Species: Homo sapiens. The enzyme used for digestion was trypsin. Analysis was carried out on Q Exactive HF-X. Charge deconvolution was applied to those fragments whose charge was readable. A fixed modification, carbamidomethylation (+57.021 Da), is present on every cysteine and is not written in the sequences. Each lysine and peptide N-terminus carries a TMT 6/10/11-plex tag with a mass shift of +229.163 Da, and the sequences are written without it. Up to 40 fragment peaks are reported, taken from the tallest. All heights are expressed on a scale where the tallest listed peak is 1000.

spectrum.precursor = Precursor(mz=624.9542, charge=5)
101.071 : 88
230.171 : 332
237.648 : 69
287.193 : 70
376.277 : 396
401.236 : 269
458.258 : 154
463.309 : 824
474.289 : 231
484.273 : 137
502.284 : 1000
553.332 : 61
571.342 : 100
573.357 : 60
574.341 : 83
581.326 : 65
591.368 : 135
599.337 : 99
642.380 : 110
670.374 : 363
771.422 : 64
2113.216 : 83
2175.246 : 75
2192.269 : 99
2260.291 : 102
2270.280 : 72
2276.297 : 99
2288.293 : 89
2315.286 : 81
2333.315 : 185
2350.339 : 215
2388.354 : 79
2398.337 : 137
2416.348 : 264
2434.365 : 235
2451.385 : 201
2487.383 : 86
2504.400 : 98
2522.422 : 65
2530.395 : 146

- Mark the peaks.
  376.277,y1 +K
463.309,y2 +S
591.368,y3 +Q
2192.269,y14
2350.339,y16 +GT
2451.385,y17 +T
2522.422,y18 +A
287.193,b1 +G
401.236,b2 +N
502.284,b3 +T
599.337,b4 +P
670.374,b5 +A
771.422,b6 +T
2288.293,b17
2416.348,b18 +Q
2530.395,b19 +N
573.357,y3-18
574.341,y3-17
2175.246,y14-17
2276.297,y15-17
2333.315,y16-17
2434.365,y17-17
2504.400,y18-18
484.273,b3-18
581.326,b4-18
2270.280,b17-18
2398.337,b18-18
474.289,a3
571.342,a4
642.380,a5
2260.291,a17
2388.354,a18
101.071,imm(Q)
230.171,intact tag

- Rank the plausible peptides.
  GNTPATGTTQGKKAEGTQNQSK
Conf.: 0.99
Runners-up: none